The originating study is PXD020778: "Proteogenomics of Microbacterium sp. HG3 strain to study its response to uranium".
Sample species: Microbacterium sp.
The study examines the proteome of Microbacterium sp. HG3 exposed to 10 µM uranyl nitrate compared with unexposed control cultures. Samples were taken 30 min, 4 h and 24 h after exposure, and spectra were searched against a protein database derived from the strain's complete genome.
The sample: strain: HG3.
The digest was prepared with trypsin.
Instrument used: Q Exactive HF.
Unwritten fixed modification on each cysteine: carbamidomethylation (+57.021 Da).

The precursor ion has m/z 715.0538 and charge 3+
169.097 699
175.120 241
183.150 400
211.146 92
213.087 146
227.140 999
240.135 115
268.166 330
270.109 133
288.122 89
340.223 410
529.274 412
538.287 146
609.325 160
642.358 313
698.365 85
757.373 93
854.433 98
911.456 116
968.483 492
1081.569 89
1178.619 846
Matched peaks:
mz,ion
175.120,y1 +R
529.274,y4 +PQE
642.358,y5 +L
757.373,y6 +D
854.433,y7 +P
911.456,y8 +G
968.483,y9 +G
1081.569,y10 +L
1178.619,y11 +P
227.140,b2 +(+42.01)-AL
340.223,b3 +L
698.365,b7
538.287,b5-H2O
609.325,b6-H2O
169.097,internal-AP
183.150,internal-PL-CO
211.146,internal-PL
213.087,internal-PD
240.135,internal-AAP
268.166,internal-PAV
270.109,internal-GPD
288.122,internal-DTA
Potential peptides:
  (+42.01)-ALLDTAAPAVPLGGPDLPQER (prob. 99%)
Formula: C95H155N25O31; Mass error: +3.5 ppm; Share of listed intensity explained: 100%; Backbone bonds with an ion: 12 of 20; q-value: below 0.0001; Measured neutral mass: 2142.140 Da